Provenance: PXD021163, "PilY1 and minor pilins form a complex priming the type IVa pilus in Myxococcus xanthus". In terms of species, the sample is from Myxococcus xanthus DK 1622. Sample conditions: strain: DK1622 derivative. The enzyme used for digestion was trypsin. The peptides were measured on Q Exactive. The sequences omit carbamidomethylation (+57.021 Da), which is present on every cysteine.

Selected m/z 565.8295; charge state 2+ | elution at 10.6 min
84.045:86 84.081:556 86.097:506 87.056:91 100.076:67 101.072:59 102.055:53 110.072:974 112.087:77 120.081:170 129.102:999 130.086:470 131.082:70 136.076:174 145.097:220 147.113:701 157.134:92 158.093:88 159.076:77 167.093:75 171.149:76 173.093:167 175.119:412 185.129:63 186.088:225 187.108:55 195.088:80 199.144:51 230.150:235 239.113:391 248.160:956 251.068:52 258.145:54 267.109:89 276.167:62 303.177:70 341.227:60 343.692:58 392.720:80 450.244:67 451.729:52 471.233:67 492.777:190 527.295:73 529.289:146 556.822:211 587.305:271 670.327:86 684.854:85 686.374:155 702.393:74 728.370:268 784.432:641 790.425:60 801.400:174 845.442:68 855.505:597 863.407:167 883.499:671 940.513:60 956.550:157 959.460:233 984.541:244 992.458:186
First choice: ALRGEVTGVTK (near certain, 99%)
Calculated monoisotopic mass: 1129.6455 Da
Precursor mass error: -0.9 ppm
Bonds covered: 6 of 10
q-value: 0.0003
Species: Myxococcus xanthus
Measured neutral mass: 1129.644 Da
Fragment assignments: Imm-E-H2O 84.045; Imm-K-NH3 84.081; Imm-L/I 86.097; Imm-E 102.055; Imm-R-NH3 112.087; y1-H2O 129.102; y1-NH3 130.086; y1 147.113; a2 157.134; b2 185.129; y2-H2O 230.150; y2 248.160; VTG internal 258.145; b3 341.227; b8^2 392.720; b10^2 492.777; b5 527.295; precursor-H2O^2 556.822; b8 784.432; y8 790.425; a9 855.505; b9 883.499; a10 956.550; b10 984.541